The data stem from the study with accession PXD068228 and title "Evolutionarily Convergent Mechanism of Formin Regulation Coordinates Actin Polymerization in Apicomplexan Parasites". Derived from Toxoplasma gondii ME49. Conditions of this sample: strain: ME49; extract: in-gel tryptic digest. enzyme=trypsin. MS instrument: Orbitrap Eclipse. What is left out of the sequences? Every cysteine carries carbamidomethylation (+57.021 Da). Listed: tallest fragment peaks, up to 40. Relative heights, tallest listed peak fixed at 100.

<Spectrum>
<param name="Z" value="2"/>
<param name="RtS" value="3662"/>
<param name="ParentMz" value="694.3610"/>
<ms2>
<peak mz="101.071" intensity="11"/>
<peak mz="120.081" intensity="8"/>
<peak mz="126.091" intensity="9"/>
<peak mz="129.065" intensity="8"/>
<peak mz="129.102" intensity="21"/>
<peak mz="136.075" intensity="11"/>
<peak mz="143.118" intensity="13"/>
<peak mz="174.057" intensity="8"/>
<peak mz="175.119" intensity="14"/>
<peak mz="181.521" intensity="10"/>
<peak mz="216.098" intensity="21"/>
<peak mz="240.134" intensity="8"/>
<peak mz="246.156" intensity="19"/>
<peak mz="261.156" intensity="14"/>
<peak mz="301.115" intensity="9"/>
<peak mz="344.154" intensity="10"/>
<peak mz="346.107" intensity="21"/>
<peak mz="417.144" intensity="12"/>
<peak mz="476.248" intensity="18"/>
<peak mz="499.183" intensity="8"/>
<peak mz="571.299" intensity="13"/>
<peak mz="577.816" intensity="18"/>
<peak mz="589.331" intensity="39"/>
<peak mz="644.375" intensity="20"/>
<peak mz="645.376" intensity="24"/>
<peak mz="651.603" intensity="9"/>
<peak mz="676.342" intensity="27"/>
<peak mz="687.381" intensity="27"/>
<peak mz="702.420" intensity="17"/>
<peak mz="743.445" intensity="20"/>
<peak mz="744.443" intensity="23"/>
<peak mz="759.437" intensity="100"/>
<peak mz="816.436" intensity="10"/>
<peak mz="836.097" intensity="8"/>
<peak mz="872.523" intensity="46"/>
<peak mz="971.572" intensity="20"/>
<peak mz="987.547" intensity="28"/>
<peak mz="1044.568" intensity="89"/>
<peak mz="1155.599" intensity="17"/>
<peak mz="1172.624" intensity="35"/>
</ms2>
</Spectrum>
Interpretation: TNQGDLGLLTEAR
Posterior probability: 0.99
Close rivals: none in contention
PTMs: none
Chemical formula: C57H98N18O22
Calculated monoisotopic mass: 1386.7103 Da
Precursor mass error: -2.1 ppm
Intensity explained: 59%
Cleavages seen: 10 of 12
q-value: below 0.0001
From protein: ADA2-A transcriptional co-activator SAGA component (TGME49_217050, A0A125YNL9)
Taxon: Toxoplasma gondii
Measured neutral mass: 1386.707 Da
Fragment matches:
101.071  Imm-Q
175.119  y1
216.098  b2
246.156  y2
301.115  internal QGD
344.154  b3
476.248  y4
499.183  b5-NH3
577.816  y11-H2O^2+
589.331  y5
702.420  y6
759.437  y7
872.523  y8
987.547  y9
1044.568  y10
1155.599  y11-NH3
1172.624  y11